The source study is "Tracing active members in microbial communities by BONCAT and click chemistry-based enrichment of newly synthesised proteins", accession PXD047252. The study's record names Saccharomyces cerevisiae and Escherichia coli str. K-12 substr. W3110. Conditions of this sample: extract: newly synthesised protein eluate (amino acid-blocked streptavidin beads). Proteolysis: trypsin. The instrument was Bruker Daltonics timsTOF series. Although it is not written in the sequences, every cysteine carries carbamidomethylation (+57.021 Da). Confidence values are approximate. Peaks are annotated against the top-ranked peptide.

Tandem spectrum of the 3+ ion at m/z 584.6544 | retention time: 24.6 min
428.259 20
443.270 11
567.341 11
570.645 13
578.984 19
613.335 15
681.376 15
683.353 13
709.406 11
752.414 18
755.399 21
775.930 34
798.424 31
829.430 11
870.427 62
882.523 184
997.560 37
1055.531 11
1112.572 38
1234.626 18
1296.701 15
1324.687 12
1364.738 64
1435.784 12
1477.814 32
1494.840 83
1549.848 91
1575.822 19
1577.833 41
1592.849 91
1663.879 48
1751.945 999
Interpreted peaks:
428.259	y4
882.523	y8
1112.572	y10 +DD
1494.840	y13 +ILR
755.399	b7
870.427	b8 +D
1324.687	b12
1577.833	b15 +GPV
681.376	y6-NH3
752.414	y7-NH3
1364.738	y12-NH3
1477.814	y13-NH3
1592.849	y14-NH3
1663.879	y15-NH3
1296.701	a12
1751.945	p
Call: AADILRDDLANRGPVR, 90%
PTMs: none
Error: -1.4 ppm
Share of listed intensity explained: 83%
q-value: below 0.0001
Precursor neutral mass: 1750.941 Da
Order not fixed by the main ion series: A1-D3, I4-R6, L9-R12, G13-V15